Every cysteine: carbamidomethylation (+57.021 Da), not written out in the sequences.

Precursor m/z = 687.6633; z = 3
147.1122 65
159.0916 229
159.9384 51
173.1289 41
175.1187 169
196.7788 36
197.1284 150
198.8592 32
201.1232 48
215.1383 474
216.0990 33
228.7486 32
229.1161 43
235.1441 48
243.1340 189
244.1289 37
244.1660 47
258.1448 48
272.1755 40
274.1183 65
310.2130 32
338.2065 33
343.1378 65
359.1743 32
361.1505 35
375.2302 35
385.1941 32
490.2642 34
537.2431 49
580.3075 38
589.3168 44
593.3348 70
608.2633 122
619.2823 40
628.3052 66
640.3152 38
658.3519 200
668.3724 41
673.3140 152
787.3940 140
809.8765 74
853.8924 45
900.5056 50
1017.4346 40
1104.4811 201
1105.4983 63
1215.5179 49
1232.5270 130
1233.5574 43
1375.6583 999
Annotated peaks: 175.1187 -> y1 +R, 658.3519 -> y5, 787.3940 -> y6 +E, 1104.4811 -> y9 +SDD, 1232.5270 -> y10 +Q, 673.3140 -> y11^2 +L, 809.8765 -> y13^2 +SW, 243.1340 -> b2 +EL, 385.1941 -> y6-18^2, 1215.5179 -> y10-17, 608.2633 -> y10-17^2, 338.2065 -> b3-18, 215.1383 -> a2, 173.1289 -> internal-LS-28, 201.1232 -> internal-LS, 216.0990 -> internal-QS, 258.1448 -> internal-EK, 274.1183 -> internal-SW, 343.1378 -> internal-SSW-18, 361.1505 -> internal-SSW, 159.0916 -> Imm-W
Candidate: ELLSSWLQSDDEPEKER, 0.99
Chemical formula: C88H137N23O34
Calculated mass: 2059.9698 Da
Bonds covered: 8 of 16
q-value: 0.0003
Source protein: Inter-alpha-trypsin inhibitor heavy chain H5 (ITIH5, Q86UX2)
Location: 584-600
Species: Homo sapiens
Stretches of unproven order: E1-L2, L3-S4, S5-W6, S9-D11, P13-E16

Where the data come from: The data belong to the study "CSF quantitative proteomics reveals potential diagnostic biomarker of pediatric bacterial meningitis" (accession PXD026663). Sample source (organism): Homo sapiens. Sample conditions: material: cerebrospinal fluid. Digestion was done with trypsin. These spectra were measured on Q Exactive. Multiply charged fragments may be listed at their singly charged m/z, since the data were charge-deconvoluted.